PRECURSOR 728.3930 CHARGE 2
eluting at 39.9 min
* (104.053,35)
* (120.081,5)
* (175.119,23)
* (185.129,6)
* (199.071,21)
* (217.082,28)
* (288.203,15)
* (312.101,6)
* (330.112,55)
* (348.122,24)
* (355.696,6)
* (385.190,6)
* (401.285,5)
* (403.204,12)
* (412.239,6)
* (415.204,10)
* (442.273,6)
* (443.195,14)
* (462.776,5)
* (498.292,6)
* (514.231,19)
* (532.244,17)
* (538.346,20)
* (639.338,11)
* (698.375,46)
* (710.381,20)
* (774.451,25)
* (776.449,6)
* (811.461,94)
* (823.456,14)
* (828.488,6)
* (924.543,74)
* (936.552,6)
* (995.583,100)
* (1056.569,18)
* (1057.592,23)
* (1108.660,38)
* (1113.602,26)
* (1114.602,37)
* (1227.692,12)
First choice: ESMLAILC(+57.02)HILR (0.99)
Theoretical neutral mass: 1454.7738 Da; Matched intensity: 72%; Organism: Homo sapiens; Precursor neutral mass: 1454.771 Da
Identified fragments: immonium M = 104.053; y1 = 175.119; LA internal = 185.129; b2-H2O = 199.071; b2 = 217.082; y2 = 288.203; b3-H2O = 330.112; b3 = 348.122; y3 = 401.285; SMLA internal = 403.204; b4-H2O = 443.195; y7++ = 462.776; y8++ = 498.292; b5-H2O = 514.231; b5 = 532.244; y4 = 538.346; y5 = 698.375; y6 = 811.461; y7 = 924.543; y8 = 995.583; y9 = 1108.660

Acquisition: Sample: Homo sapiens. Fragmentation was carried out by HCD.